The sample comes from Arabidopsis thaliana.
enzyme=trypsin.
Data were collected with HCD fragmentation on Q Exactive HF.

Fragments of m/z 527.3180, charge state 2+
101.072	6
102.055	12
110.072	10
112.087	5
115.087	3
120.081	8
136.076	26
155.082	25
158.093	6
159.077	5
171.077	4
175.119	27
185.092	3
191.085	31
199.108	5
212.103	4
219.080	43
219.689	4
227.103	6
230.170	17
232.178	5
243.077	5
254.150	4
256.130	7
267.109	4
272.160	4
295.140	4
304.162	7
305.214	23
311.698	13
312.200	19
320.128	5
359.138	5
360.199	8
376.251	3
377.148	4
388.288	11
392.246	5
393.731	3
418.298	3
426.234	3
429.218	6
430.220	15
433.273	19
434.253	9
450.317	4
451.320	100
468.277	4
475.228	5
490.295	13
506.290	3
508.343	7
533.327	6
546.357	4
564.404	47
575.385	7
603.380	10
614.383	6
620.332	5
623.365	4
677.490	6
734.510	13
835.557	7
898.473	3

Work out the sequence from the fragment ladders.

The neutral mass of the precursor (m/z 527.3180, 2+) is 1052.621 Da.

For the y series, read from the C-terminus and start from water plus a proton (19.018):
y1 451.320: +432.302 = K(+304.21)
y2 564.404: +113.084 = L/I
y3 677.490: +113.086 = L/I
y4 734.510: +57.020 = G
y5 835.557: +101.047 = T
The last y ion falls 218.07 short of MH+, which corresponds to a gap that could be A + M(+15.99), or M + S

Here is the b series, read from the N-terminus and starting from a proton (1.007):
b2 219.080: +218.073 = a gap that could be A + M(+15.99), or M + S
b3 320.128: +101.048 = T
b4 377.148: +57.020 = G
The gap from the last b ion to the whole peptide (MH+, less water) is 658.47, which corresponds to residues left unassigned

Partial sequence: <218.073>TGLLK[TMTpro]. L = Leu or Ile.

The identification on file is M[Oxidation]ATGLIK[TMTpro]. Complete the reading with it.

The gap of 218.073 is M[Oxidation]A, calculated 218.073.
Calculated mass 1052.622 Da; observed 1052.621 Da.

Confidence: 99%
Annotation:
b2-CH4SO	155.082
a2	191.085
b2	219.080
internal TGL-H2O	254.150
b3-CH4SO	256.130
internal TGL	272.160
tag ion	305.214
b3	320.128
b4-H2O	359.138
b4	377.148
b5-CH4SO	426.234
y1	451.320
y2	564.404
y3	677.490
y4	734.510
y5	835.557